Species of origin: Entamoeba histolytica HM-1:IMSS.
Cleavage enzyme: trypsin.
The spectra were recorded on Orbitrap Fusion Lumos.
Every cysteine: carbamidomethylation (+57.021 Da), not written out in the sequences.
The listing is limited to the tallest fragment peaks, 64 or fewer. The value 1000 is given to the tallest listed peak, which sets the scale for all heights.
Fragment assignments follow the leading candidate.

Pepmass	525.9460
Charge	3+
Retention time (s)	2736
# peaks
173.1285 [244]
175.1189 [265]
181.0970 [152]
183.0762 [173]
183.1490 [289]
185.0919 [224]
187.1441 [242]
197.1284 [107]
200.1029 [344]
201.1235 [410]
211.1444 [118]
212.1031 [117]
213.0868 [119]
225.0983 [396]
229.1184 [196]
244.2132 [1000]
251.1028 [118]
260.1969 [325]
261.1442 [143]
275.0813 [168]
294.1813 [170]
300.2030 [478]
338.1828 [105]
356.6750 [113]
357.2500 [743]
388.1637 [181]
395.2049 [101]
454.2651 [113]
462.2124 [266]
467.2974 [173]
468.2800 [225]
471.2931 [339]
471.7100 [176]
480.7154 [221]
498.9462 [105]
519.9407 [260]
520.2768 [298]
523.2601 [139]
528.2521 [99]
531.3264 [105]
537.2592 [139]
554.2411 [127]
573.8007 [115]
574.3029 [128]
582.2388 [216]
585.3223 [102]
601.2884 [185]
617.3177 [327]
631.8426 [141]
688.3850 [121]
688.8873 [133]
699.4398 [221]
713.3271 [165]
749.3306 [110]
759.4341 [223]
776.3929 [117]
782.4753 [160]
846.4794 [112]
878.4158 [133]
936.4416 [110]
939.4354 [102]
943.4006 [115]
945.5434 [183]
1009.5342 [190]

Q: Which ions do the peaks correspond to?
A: 212.10 -> b2-H2O, 213.09 -> b2-NH3, 260.20 -> y2, 338.18 -> internal-ISH, 356.68 -> b6-H2O++, 357.25 -> y3, 388.16 -> internal-SHY, 467.30 -> y4-H2O, 468.28 -> y4-NH3, 480.72 -> b8-H2O++, 519.94 -> prec-H2O+++, 520.28 -> prec-H2O+++ M+1, 537.26 -> b9-H2O++, 573.80 -> y9++, 574.30 -> y9++ M+1, 585.32 -> y10-CH4SO++, 601.29 -> b10-H2O++, 617.32 -> y10++, 699.44 -> y6, 713.33 -> b6-NH3, 782.48 -> y7-CH4SO, 846.48 -> y7, 945.54 -> y8-CH4SO, 1009.53 -> y8

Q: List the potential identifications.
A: QTISHYM(ox)TIQPLK
Certainty: high, 99%

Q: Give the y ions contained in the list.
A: y2, y3, y6, y7, y8, y9 and y10.